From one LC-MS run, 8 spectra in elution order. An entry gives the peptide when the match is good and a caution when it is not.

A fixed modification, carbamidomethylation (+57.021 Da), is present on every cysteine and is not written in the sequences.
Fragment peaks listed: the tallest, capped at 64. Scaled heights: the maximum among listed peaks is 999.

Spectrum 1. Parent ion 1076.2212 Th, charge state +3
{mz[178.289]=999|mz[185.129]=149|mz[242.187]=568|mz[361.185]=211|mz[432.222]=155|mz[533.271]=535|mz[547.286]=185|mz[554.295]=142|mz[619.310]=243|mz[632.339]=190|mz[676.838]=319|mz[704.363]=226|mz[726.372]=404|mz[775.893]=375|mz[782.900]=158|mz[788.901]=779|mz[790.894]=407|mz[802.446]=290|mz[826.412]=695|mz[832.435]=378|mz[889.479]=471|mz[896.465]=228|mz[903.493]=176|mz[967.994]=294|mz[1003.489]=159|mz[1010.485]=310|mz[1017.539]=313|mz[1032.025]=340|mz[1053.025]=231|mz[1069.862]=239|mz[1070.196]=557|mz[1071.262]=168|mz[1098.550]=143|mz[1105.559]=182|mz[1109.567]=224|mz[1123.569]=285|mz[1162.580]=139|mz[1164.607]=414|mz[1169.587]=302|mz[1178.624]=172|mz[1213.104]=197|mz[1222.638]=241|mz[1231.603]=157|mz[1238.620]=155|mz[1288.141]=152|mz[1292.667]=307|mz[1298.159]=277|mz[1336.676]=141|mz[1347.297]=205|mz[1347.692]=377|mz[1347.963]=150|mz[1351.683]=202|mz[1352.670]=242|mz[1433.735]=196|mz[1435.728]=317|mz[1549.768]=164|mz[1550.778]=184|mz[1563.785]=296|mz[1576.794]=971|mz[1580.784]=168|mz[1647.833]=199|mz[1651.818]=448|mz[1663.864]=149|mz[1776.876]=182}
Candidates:
1. KHEIISEAEAEVAE[+14.0157]IQE[+14.0157]QFQSGLVTAGER [probable]
Bond coverage: 16 of 28; Taxon: Escherichia coli
What each peak is: 361.185 y_3, 432.222 y_4, 533.271 y_5, 632.339 y_6, 802.446 y_8, 889.479 y_9, 1017.539 y_10, 1164.607 y_11, 1292.667 y_12, 1435.728 y_13, 1563.785 y_14, 1549.768 y_28 2+, 619.310 b_11 2+, 1336.676 b_12, 704.363 b_13 2+, 1550.778 b_14, 775.893 b_14 2+, 1663.864 b_15, 832.435 b_15 2+, 896.465 b_16 2+, 967.994 b_17 2+, 1032.025 b_18 2+, 1105.559 b_19 2+, 1169.587 b_20 2+, 1213.104 b_21 2+, 1298.159 b_23 2+, 1347.692 b_24 2+, 1433.735 b_26 2+

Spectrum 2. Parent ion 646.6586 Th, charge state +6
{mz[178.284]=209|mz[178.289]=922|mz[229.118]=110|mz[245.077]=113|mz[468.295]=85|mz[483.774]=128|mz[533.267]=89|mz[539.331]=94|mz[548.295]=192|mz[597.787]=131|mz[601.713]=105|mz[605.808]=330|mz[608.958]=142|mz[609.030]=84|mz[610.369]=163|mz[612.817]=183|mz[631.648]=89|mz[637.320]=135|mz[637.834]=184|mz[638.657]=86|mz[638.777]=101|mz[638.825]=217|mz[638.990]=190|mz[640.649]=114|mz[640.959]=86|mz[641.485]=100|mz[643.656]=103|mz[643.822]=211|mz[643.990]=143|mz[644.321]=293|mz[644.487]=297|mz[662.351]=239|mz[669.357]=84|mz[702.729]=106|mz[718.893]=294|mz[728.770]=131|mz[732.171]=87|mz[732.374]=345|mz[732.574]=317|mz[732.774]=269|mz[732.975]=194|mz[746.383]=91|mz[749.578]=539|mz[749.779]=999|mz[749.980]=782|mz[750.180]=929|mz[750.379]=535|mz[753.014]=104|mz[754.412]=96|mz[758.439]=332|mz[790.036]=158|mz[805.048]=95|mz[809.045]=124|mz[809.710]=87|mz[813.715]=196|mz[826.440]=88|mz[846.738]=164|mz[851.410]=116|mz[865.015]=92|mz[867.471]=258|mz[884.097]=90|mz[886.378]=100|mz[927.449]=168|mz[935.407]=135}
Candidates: no reliable match

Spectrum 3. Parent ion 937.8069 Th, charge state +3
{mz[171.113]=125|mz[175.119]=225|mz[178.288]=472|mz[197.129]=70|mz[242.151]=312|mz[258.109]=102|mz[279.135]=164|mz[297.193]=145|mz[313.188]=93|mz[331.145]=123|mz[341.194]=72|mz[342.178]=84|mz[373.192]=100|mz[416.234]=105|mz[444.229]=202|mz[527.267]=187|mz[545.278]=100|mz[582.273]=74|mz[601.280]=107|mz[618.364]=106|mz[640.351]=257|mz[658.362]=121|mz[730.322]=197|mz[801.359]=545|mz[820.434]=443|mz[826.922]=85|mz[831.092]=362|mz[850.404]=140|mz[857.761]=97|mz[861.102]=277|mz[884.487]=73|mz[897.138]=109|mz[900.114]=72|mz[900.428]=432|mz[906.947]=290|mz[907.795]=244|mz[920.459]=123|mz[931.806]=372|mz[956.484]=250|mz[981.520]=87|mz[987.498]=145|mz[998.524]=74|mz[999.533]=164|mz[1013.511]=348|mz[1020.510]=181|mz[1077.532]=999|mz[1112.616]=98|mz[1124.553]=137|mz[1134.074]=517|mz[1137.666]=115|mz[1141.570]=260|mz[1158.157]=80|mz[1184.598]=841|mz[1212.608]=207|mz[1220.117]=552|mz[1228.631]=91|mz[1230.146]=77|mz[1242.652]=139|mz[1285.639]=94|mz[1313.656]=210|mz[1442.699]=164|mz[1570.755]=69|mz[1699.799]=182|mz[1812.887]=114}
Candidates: no confident match

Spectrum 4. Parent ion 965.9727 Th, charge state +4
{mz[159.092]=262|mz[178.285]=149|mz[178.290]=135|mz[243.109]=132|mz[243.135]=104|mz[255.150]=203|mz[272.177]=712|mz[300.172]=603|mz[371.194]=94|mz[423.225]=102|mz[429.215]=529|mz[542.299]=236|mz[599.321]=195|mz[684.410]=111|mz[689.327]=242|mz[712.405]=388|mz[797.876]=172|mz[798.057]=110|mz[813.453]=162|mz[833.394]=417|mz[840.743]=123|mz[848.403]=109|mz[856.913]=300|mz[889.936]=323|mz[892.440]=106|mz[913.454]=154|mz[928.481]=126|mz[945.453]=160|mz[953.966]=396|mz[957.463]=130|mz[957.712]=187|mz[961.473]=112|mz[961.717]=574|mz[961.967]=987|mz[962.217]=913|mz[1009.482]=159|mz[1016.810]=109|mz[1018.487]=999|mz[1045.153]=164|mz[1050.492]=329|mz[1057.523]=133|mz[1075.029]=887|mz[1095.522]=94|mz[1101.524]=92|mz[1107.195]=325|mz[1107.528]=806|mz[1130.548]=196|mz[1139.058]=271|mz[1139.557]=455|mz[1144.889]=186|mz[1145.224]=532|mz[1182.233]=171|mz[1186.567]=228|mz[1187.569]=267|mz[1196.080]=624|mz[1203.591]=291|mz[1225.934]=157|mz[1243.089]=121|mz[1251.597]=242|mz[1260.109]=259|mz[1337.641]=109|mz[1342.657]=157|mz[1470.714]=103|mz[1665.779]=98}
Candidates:
1. WLELGLTDEEK[+27.9949]QNQLEQLAEQYDELKHEFEK [probable]
Bond coverage: 21 of 30; Taxon: Escherichia coli
What each peak is: 423.225 y_3, 689.327 y_5, 1337.641 y_10, 797.876 y_12 2+, 1665.779 y_13, 833.394 y_13 2+, 889.936 y_14 2+, 953.966 y_15 2+, 1018.487 y_16 2+, 1075.029 y_17 2+, 1139.058 y_18 2+, 1196.080 y_19 2+, 1260.109 y_20 2+, 892.440 y_21 3+, 1016.810 y_24 3+, 1050.492 y_25 3+, 1107.195 y_27 3+, 1144.889 y_28 3+, 300.172 b_2, 429.215 b_3, 542.299 b_4, 599.321 b_5, 712.405 b_6, 813.453 b_7, 928.481 b_8, 1057.523 b_9, 1186.567 b_10, 1342.657 b_11, 1470.714 b_12, 856.913 b_14 2+, 913.454 b_15 2+, 945.453 y_15-NH3 2+, 1009.482 y_16-H2O 2+, 1130.548 y_18-NH3 2+, 1187.569 y_19-NH3 2+, 1251.597 y_20-NH3 2+, 848.403 b_14-NH3 2+, 272.177 a_2, 684.410 a_6, 961.473 parent-H2O 4+, 961.717 parent-NH3 4+, 243.109 internal QN, 243.135 internal LE, 371.194 internal QLE, 159.092 imm. W, 961.967 parent-NH3 4+ isotope, 962.217 parent-NH3 4+ 2nd isotope, 1107.528 y_27 3+ isotope, 1139.557 y_18 2+ isotope, 1145.224 y_28 3+ isotope

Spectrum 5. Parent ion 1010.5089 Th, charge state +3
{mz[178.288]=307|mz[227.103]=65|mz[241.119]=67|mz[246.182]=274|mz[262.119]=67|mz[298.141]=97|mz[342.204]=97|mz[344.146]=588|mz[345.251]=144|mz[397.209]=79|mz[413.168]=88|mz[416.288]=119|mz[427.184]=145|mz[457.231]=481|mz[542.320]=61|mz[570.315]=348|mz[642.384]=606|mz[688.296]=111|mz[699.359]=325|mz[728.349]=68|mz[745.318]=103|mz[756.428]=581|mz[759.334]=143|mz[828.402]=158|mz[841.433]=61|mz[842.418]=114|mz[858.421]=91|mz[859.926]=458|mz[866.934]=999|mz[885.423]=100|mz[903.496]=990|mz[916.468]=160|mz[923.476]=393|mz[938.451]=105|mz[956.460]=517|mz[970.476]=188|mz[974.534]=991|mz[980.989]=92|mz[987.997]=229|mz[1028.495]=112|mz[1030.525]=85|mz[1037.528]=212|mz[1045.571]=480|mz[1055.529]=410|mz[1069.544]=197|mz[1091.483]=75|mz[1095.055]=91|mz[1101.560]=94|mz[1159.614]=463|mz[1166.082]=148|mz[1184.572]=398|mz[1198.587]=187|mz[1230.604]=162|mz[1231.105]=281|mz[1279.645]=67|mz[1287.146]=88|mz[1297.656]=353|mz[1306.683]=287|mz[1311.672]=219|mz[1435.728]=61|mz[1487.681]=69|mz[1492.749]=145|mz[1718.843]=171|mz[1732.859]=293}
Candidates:
1. DDLLLEEGAVELPE[+14.0157]GEFNAAFNPEAVVK [uncertain]
2. DDLLLEEGAVE[+14.0157]LPEGEFNAAFNPEAVVK [uncertain]
Too few site-determining ions to place the modification firmly.
Taxon: Escherichia coli
What each peak is for the leading candidate: 246.182 y_2, 345.251 y_3, 416.288 y_4, 642.384 y_6, 756.428 y_7, 903.496 y_8, 974.534 y_9, 1045.571 y_10, 1159.614 y_11, 1306.683 y_12, 1435.728 y_13, 1492.749 y_14, 1732.859 y_16, 866.934 y_16 2+, 923.476 y_17 2+, 987.997 y_18 2+, 1037.528 y_19 2+, 1101.560 y_21 2+, 1166.082 y_22 2+, 1230.604 y_23 2+, 1287.146 y_24 2+, 344.146 b_3, 457.231 b_4, 570.315 b_5, 699.359 b_6, 828.402 b_7, 885.423 b_8, 956.460 b_9, 1055.529 b_10, 1184.572 b_11, 1297.656 b_12, 858.421 y_16-NH3 2+, 938.451 b_9-H2O, 1279.645 b_12-H2O, 542.320 a_5, 227.103 internal PE, 241.119 internal PE[+14.0157], 262.119 internal FN, 298.141 internal PE[+14.0157]G, 342.204 internal DLL, 397.209 internal PEAV, 427.184 internal PE[+14.0157]GE, 688.296 internal PE[+14.0157]GEFN, 1231.105 y_23 2+ isotope

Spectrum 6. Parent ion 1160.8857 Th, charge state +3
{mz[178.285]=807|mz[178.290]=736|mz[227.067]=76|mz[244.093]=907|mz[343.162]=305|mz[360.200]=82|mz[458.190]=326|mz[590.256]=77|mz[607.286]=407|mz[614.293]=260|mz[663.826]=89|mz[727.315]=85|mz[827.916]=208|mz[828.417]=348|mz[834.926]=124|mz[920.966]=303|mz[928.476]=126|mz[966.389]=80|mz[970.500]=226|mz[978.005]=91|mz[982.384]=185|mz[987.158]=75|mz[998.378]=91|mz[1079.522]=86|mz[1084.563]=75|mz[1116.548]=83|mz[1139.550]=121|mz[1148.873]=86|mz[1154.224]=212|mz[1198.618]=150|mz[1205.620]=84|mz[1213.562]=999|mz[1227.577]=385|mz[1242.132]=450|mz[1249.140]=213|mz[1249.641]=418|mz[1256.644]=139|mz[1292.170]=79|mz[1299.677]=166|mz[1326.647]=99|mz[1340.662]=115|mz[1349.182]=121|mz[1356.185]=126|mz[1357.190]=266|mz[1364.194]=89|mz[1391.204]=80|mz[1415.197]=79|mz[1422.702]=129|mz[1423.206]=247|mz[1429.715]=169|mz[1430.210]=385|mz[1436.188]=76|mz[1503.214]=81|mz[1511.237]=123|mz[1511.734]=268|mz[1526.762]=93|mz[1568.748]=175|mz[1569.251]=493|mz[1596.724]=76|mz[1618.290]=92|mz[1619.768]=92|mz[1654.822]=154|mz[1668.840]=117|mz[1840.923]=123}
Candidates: unknown

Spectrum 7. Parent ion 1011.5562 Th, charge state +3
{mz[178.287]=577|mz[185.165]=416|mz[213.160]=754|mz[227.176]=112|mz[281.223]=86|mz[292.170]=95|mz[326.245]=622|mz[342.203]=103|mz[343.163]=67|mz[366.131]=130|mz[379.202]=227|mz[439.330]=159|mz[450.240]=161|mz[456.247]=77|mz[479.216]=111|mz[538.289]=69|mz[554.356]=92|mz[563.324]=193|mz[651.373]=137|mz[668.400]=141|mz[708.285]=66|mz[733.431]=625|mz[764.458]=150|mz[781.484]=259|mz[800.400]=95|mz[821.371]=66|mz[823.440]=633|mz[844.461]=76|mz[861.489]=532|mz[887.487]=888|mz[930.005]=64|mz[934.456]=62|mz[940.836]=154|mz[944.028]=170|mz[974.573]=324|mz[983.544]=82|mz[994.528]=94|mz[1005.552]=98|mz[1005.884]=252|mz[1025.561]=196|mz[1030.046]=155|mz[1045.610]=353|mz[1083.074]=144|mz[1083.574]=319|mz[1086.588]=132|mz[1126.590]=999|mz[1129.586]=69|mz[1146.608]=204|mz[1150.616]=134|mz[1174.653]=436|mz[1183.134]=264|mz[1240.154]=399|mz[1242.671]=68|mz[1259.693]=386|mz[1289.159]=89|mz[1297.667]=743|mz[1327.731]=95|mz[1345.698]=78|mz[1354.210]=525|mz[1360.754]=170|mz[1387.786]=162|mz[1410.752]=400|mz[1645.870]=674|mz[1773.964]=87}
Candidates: none found

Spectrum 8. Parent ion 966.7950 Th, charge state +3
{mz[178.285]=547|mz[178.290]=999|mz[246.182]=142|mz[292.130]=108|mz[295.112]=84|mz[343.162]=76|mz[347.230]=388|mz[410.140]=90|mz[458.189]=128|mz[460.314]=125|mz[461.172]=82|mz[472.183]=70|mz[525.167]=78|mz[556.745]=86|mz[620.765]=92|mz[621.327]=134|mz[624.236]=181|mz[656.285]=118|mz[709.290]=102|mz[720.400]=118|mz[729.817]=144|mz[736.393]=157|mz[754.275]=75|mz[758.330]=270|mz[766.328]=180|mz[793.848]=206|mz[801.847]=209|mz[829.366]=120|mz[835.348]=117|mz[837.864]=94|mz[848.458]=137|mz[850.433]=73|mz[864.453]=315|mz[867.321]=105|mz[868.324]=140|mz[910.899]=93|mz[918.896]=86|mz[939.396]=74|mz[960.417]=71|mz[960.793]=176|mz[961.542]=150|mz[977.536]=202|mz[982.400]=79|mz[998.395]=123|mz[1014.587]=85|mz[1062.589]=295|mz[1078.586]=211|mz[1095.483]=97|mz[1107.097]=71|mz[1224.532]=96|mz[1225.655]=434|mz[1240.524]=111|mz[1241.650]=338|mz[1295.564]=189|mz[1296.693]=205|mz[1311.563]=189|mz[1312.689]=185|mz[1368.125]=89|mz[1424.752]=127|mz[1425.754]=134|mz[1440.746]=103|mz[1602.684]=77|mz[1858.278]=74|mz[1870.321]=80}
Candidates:
1. FGEMEVW[+31.9898]ALEAYGAAYTLQEM[+15.9949]LTVK [favoured]
2. FGEM[+31.9898]EVWALEAYGAAYTLQEM[+15.9949]LTVK [outside chance]
Too few site-determining ions to place the modification firmly.
Taxon: Escherichia coli
What each peak is for the leading candidate: 246.182 y_2, 347.230 y_3, 460.314 y_4, 736.393 y_6, 864.453 y_7, 977.536 y_8, 1078.586 y_9, 1241.650 y_10, 621.327 y_10 2+, 1312.689 y_11, 1440.746 y_13, 982.400 b_8, 1095.483 b_9, 1224.532 b_10, 1295.564 b_11, 1014.587 y_9-CH4SO, 960.793 parent-H2O 3+, 292.130 internal AYG

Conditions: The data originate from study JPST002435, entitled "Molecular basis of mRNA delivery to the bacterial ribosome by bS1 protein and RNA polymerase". Material from Escherichia coli was analysed. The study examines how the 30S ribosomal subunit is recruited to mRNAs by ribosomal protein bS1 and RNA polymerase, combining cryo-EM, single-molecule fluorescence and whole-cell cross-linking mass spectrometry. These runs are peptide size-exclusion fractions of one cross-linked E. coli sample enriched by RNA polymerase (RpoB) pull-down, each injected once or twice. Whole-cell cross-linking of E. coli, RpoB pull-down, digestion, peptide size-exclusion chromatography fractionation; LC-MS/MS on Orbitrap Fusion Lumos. Sample details: fraction: peptide SEC fraction 6. Digest: trypsin. Spectra from Orbitrap Fusion Lumos, fragmentation method HCD.